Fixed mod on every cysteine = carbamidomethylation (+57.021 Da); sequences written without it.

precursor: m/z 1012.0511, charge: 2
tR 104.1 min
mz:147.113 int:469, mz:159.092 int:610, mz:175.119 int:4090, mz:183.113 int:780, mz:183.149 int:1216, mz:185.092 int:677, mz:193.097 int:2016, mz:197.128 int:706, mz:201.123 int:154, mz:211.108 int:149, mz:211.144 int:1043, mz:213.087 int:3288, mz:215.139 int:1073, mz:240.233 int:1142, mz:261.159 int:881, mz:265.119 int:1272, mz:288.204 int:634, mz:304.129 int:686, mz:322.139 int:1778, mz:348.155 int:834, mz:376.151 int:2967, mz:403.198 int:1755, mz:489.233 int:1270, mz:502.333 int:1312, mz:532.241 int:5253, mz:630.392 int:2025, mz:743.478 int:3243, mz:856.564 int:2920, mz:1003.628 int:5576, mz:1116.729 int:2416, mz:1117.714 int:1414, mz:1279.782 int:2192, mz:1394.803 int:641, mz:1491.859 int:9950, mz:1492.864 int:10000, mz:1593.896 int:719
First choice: (-17.03)-QVGYTPDYLFLLQTILR
How sure: almost certain
Mods: cyclisation to pyroglutamate on the N-terminus
Theoretical neutral mass: 2022.0826 Da
Share of listed intensity explained: 85%
Cleavages seen: 11 of 16
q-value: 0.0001
Residues the ladder does not order: Q1-V2, G3-T5, Y8-L9, T14-I15
Fragment matches: {"y(1) +R": 175.119, "y(2) +L": 288.204, "y(4) +TI": 502.333, "y(5) +Q": 630.392, "y(6) +L": 743.478, "y(7) +L": 856.564, "y(8) +F": 1003.628, "y(10) +YL": 1279.782, "y(11) +D": 1394.803, "y(12) +P": 1491.859, "b(2) +(-17.03)-QV": 211.108, "b(5) +GYT": 532.241, "b(2)-H2O": 193.097, "a(2)": 183.113, "internal PD-CO": 185.092, "internal TI-H2O": 197.128, "internal PD": 213.087, "internal TI": 215.139, "internal LF": 261.159, "internal YT": 265.119, "internal GYT-H2O": 304.129, "internal GYT": 322.139, "internal PDY": 376.151, "internal PDYL": 489.233, "y(12) M+1": 1492.864}

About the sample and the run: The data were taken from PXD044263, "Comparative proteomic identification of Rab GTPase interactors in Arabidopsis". This sample is of Arabidopsis thaliana origin. Experimental condition: strain: Col-0; material: roots; treatment: naphthyl acetic acid; dose: 5 µM; time: 3 days after treatment (17 days growth); medium: 0.3x Murashige and Skoog, 1% sucrose, liquid; extract: anti-GFP co-immunoprecipitation of crosslinked microsomes. Peptides were produced with trypsin as the protease. The instrument used was Q Exactive.